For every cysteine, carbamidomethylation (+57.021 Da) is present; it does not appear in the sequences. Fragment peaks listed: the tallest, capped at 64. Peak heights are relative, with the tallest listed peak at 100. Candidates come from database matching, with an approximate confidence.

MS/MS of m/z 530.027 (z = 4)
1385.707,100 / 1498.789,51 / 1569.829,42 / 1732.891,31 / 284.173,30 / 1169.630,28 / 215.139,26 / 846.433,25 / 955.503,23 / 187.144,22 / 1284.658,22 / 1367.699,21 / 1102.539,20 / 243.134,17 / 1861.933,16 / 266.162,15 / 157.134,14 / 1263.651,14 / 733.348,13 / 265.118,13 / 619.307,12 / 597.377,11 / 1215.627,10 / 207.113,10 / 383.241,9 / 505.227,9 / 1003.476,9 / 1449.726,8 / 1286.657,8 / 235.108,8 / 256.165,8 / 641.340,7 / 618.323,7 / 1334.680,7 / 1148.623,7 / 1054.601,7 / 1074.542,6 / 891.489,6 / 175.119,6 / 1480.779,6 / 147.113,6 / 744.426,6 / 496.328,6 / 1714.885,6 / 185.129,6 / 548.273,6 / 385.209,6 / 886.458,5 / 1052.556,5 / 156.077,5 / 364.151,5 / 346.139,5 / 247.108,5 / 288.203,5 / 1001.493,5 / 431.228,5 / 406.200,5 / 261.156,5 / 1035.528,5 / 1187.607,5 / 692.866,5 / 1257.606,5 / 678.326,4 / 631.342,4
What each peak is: 147.113 = y1 | 157.134 = AI-CO internal | 185.129 = AI internal | 187.144 = IT-CO internal | 207.113 = YA-CO internal | 215.139 = IT internal | 235.108 = YA internal | 243.134 = IE internal | 256.165 = b3 | 266.162 = y2-H2O | 284.173 = y2 | 346.139 = EYA-H2O internal | 364.151 = EYA internal | 383.241 = y3 | 385.209 = b4 | 406.200 = IEY internal | 496.328 = y4 | 548.273 = b5 | 597.377 = y5 | 619.307 = b6 | 1054.601 = y9 | 1169.630 = y10 | 1284.658 = y11 | 1367.699 = y12-H2O | 1385.707 = y12 | 1480.779 = y13-H2O | 1498.789 = y13 | 1569.829 = y14 | 1714.885 = y15-H2O | 1732.891 = y15 | 1861.933 = y16
Assignment: AAIEYAITN[Deamidated]DRDSVTLVHK
Estimated probability: 98%
Mods: deamidation on N9
Molecular formula: C92H149N25O32
Monoisotopic mass: 2116.0800 Da
Matched intensity: 67%
Cleavages seen: 13 of 18
Precursor neutral mass: 2116.079 Da

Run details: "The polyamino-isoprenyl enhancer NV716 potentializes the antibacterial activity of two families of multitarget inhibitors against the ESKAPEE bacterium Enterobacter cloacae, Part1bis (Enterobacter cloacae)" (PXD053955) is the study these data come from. The sample is from Enterobacter cloacae. The sample: strain: ATCC 23355; material: cell lysate; extract: streptavidin enrichment of click-labelled proteins. The digest was prepared with trypsin. Tandem mass spectra were obtained on Q Exactive Plus. Fragments with a clear isotope pattern were recalculated as singly charged ions.